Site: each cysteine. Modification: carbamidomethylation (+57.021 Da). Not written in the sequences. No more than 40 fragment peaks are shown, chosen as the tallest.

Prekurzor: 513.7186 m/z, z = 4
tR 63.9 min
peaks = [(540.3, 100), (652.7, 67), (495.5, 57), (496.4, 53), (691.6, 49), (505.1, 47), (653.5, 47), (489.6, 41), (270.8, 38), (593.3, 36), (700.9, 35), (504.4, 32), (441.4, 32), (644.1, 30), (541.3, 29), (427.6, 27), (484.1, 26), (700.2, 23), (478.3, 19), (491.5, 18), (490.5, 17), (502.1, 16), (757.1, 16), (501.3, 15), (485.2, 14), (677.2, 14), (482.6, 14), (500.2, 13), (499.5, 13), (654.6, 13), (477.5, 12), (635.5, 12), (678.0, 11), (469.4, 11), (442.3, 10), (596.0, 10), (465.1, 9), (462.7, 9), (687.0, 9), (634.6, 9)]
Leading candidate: DCCDYQHGYSIIPMHR
Confidence: 0.90
Modified residues: only the fixed ones
Molecular formula: C86H126N26O27S3
Error: +0.2 ppm
Protein match: Protein NRD1 (NRD1, P53617)
Species: Saccharomyces cerevisiae
Measured neutral mass: 2050.845 Da
Order not shown by the fragments: D1-C2, C3-S10, P13-R16
Matched peaks:
540.3 y4
270.8 y4^2
593.3 y14^3
644.1 b10^2
700.2 b11^2
757.1 b12^2
541.3 y4+i

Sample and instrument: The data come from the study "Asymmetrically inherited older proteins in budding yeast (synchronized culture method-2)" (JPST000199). The sample analysed here came from Saccharomyces cerevisiae. Sample details: run type: fraction series; material: daughter cells; time: one synchronized cell cycle from virgin G1 cells; fraction: 14. The proteins had been digested by trypsin. Acquired on LTQ Orbitrap. Low-resolution MS/MS; allow 0.5 m/z on fragment masses.